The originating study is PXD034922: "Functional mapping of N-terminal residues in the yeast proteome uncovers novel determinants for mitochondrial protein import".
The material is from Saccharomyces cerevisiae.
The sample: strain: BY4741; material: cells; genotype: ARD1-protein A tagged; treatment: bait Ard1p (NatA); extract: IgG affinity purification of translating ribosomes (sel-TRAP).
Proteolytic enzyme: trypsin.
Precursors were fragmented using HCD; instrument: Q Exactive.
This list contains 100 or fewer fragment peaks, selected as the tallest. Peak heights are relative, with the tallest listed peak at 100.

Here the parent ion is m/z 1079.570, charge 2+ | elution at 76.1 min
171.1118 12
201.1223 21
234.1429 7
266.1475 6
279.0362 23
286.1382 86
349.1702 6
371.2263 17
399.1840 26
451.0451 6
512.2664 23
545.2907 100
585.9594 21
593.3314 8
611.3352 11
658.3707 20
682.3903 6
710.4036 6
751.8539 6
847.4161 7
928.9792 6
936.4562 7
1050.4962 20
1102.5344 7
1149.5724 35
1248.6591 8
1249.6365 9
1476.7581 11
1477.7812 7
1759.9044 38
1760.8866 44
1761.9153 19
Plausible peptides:
1) GLDIPSVDIVVNYDIPVDSK	very strong, 99%
Elemental formula: C97H156N22O33 | Theoretical neutral mass: 2157.1205 Da | Source protein: ATP-dependent rRNA helicase RRP3 (RRP3, P38712) | Residues: 384-403 | Taxon: Saccharomyces cerevisiae | Measured neutral mass: 2157.125 Da | Residues the ladder does not order: G1-L2, P5-V7, D8-I9, Y13-D14, P16-V17, S19-K20
Ions assigned:
  171.11 b2+
  234.14 y2+
  286.14 b3+
  349.17 y3+
  399.18 int(PSVD)
  512.27 int(PSVDI)
  545.29 y5+
  611.34 int(PSVDIV)
  658.37 y6+
  936.46 y8+
  1050.50 y9+
  1149.57 y10+
  1248.66 y11+
  1476.76 y13+
  1759.90 y16+